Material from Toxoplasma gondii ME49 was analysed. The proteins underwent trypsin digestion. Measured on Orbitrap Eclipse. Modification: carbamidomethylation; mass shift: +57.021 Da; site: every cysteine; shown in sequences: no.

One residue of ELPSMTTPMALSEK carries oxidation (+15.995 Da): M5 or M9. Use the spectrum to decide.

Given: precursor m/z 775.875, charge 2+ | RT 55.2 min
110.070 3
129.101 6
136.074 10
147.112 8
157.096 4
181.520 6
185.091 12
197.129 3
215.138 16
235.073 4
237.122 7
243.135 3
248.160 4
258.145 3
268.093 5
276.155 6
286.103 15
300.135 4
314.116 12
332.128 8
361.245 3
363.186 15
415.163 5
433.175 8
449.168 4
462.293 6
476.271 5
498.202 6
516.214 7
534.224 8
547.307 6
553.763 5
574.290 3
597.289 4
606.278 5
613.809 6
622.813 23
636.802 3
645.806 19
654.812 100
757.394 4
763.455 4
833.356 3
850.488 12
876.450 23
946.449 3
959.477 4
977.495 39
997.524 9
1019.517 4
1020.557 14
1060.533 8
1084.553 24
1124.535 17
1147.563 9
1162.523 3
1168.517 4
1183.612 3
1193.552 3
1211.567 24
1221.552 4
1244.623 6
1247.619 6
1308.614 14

The observation of y(8) at 876.450 and y(9) at 977.495 is consistent with M5 and inconsistent with M9. Localized to M5: ELPSM[Oxidation]TTPMALSEK.

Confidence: very high
Ions assigned: y(1) at 147.112, y(2) at 276.155, y(3) at 363.186, y(4) at 476.271, y(5) at 547.307, y(8) at 876.450, y(9) at 977.495, y(10) at 1124.535, y(11) at 1211.567, y(11)(2+) at 606.278, y(12) at 1308.614, y(12)(2+) at 654.812, b(2) at 243.135, y(1)-H2O at 129.101, y(2)-H2O at 258.145, y(7)-H2O at 757.394, y(9)-H2O at 959.477, y(10)-CH4SO at 1060.533, y(10)-H2O(2+) at 553.763, y(11)-CH4SO at 1147.563, y(11)-H2O at 1193.552, y(11)-CH4SO(2+) at 574.290, y(12)-CH4SO at 1244.623, y(12)-CH4SO(2+) at 622.813, y(12)-H2O(2+) at 645.806, a(2) at 215.138, int. PS-CO at 157.096, int. PS at 185.091, int. SM[Oxidation] at 235.073, int. PMA at 300.135, int. PSM[Oxidation]-H2O at 314.116, int. PSM[Oxidation] at 332.128, int. PSM[Oxidation]T at 433.175, int. PSM[Oxidation]TT at 534.224
Likely also present: DSTYSM[Oxidation]SSTLTLTK, charge 2, m/z 775.87; its peaks: y(2) at 248.160, y(3) at 361.245, y(4) at 462.293, y(7) at 763.455, y(8) at 850.488, y(9) at 997.524, y(10) at 1084.553, y(11) at 1247.619